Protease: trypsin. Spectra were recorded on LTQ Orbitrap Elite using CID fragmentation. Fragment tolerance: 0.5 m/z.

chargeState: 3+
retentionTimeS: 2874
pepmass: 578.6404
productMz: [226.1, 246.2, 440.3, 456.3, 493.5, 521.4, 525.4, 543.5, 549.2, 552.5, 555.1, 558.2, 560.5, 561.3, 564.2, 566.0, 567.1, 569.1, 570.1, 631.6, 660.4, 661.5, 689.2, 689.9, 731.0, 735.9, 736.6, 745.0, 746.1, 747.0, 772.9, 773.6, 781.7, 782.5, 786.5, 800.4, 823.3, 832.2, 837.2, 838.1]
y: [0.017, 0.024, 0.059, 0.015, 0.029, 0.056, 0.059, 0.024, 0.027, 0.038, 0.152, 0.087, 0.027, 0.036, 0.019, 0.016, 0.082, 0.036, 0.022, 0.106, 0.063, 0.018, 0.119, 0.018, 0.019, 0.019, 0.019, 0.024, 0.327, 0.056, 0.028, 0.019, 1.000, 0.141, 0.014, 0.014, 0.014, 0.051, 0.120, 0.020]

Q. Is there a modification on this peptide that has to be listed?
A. Negative.

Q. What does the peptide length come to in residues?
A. 16 residues.

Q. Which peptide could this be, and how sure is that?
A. ATANDVINFKPTSEVK (99%)

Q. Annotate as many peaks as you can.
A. 781.7 y14++, 746.1 y13++, 555.1 y15+++ or b6-NH3, 689.2 y12++, 631.6 y11++, 660.4 y6, 525.4 y9++, 521.4 y14+++, 832.2 y15++, 745.0 b14++, 246.2 y2, 661.5 y6 13C

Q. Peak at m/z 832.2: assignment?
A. The peak at m/z 832.2 comes from y15++, that is, the last 15 residues (TANDVINFKPTSEVK), charge 2+.

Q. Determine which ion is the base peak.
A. Ion: y14++. m/z: 781.7. Corresponds to the last 14 residues (ANDVINFKPTSEVK), charge 2+.

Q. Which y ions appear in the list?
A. y2, y6, y9, y11, y12, y13, y14 and y15.